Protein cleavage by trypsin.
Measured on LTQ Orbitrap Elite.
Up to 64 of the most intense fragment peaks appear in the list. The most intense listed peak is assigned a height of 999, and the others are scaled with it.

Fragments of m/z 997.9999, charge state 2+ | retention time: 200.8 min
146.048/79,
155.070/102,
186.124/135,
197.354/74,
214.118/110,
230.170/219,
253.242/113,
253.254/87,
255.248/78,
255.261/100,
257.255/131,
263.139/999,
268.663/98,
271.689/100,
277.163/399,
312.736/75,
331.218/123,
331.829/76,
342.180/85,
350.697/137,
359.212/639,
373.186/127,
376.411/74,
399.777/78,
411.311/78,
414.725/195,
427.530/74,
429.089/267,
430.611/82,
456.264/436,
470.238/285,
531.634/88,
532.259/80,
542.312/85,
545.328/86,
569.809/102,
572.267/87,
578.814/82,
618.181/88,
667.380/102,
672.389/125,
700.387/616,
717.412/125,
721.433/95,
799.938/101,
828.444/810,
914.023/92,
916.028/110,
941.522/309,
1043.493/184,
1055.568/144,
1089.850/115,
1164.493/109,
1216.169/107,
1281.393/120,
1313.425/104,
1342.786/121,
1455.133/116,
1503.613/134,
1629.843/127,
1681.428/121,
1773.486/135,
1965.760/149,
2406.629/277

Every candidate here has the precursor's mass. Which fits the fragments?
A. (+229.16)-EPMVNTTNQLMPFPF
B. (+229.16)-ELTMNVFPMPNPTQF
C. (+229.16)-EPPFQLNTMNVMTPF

C, namely (+229.16)-EPPFQLNTMNVMTPF. A count of matched b and y ions gives 3 for A, 1 for B and 7 for C.

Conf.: 99%
Annotation:
263.139 y2+
359.212 b1+
456.264 b2+
700.387 b4+
828.444 b5+
941.522 b6+
1055.568 b7+
331.218 a1+
672.389 a4+
342.180 internal PPF
373.186 internal PFQ
470.238 internal PPFQ
230.170 whole tag